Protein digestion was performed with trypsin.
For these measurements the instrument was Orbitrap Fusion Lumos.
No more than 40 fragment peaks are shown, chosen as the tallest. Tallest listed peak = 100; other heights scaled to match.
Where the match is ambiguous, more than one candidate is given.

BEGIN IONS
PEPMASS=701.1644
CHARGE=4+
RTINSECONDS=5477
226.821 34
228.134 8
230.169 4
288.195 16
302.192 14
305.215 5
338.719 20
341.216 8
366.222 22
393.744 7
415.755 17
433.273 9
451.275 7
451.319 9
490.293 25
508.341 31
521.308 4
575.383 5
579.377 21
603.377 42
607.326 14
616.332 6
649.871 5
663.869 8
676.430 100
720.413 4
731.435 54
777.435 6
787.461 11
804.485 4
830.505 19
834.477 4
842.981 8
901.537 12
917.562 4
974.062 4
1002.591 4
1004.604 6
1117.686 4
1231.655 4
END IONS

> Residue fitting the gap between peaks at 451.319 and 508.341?
Gap: 57.022 | Match: glycine (G) | Residue mass: 57.021

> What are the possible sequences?
[TMTpro]-QGIQVATGDGILNLLSLQPAGK[TMTpro]
Estimated probability: 99%

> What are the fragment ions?
QV internal	228.134
whole tag	305.215
y(4)++	338.719
IQV internal	341.216
b(1)+	433.273
y(1)+	451.319
b(2)+	490.293
y(2)+	508.341
a(3)+	575.383
y(3)+	579.377
b(3)+	603.377
y(4)+	676.430
b(4)+	731.435
y(5)-NH3+	787.461
y(5)+	804.485
b(5)+	830.505
b(6)+	901.537
b(7)+	1002.591
y(7)+	1004.604
y(8)+	1117.686
b(10)+	1231.655